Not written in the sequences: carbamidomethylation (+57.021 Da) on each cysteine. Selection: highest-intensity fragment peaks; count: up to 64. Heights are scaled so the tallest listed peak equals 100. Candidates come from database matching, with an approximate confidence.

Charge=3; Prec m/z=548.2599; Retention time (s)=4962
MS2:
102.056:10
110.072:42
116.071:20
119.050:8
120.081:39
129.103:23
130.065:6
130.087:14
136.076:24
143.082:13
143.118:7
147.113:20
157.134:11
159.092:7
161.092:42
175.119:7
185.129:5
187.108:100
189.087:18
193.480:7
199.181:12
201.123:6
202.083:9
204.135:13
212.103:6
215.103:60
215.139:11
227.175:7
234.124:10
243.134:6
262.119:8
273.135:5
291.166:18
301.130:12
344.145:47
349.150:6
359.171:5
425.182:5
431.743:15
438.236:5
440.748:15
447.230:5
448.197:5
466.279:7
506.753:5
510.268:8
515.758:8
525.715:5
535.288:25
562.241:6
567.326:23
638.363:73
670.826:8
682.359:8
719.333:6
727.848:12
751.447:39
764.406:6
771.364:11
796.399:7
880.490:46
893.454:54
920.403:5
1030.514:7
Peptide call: TSNFYHPNFPFSGK
Estimated confidence: near certain
Elemental formula: C78H103N19O21
Calculated mass: 1641.7576 Da
Intensity explained: 55%
Protein: Alpha-2-macroglobulin-like protein 1 (A2ML1, A8K2U0)
Protein positions: 347-360
Organism: Homo sapiens
Neutral mass: 1641.758 Da
Residues the ladder does not order: F4-Y5
What each peak is: H immonium 110.07, F immonium 120.08, y1-18 129.10, y1-17 130.09, Y immonium 136.08, y1 147.11, a2 161.09, y2-17 187.11, b2 189.09, int SN 202.08, y2 204.14, int PN 212.10, int NF-28 234.12, int NF 262.12, int YH-28 273.14, y3 291.17, int YH 301.13, int SNF 349.15, int PNF 359.17, int NFY 425.18, y4 438.24, y8^2+ 447.23, int FYH 448.20, y9-18^2+ 506.75, y9^2+ 515.76, y5 535.29, int NFYH 562.24, y11^2+ 670.83, y6 682.36, y12-17^2+ 719.33, y12^2+ 727.85, y13^2+ 771.36, y7 796.40, y8 893.45, y9 1030.51

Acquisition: The sample comes from Homo sapiens. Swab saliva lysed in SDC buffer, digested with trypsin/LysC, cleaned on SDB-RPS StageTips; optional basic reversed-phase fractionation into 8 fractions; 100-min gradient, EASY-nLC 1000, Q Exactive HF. Sample details: material: saliva; clinical group: healthy; fraction: 6. Fragmented using HCD.